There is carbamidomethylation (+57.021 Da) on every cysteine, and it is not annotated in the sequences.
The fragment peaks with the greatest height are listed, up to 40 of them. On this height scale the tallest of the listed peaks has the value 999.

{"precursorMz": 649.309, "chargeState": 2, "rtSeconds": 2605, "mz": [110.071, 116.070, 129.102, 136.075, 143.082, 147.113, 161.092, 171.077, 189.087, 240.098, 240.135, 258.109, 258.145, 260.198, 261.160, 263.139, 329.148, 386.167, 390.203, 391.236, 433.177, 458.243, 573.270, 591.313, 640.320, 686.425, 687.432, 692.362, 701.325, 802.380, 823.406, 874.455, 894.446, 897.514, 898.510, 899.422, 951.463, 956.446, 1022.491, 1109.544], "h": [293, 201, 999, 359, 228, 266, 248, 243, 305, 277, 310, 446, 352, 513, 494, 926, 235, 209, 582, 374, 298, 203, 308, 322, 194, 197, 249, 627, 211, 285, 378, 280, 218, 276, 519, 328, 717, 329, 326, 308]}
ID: STSAGAMTAEKPF - almost certain
Matched intensity: 47%; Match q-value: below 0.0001; Protein: ATPTG10-like domain-containing protein (TGME49_214930, A0A125YMA8); Taxon: Toxoplasma gondii; Neutral mass: 1296.603 Da; Order not fixed by the main ion series: S1-T2, A9-E10, P12-F13
Peak identities:
mz,ion
263.139,y2
391.236,y3
591.313,y5
692.362,y6
823.406,y7
894.446,y8
951.463,y9
1022.491,y10
1109.544,y11
189.087,b2
171.077,b2-H2O
258.109,b3-H2O
329.148,b4-H2O
386.167,b5-H2O
161.092,a2
240.135,internal EK-H2O
258.145,internal EK
433.177,internal MTAE
Likely also present: VKLVGRDEIDEEAGQGPTQDEGPR/4 at m/z 649.57, with y6 701.325, b8 897.514, y8 899.422, y9 956.446

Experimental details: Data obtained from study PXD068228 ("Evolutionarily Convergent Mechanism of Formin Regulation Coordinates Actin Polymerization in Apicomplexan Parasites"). The specimen is from Toxoplasma gondii ME49. Experimental condition: strain: ME49; extract: in-gel tryptic digest. Proteins were proteolysed with trypsin. Mass spectrometer used: Orbitrap Eclipse.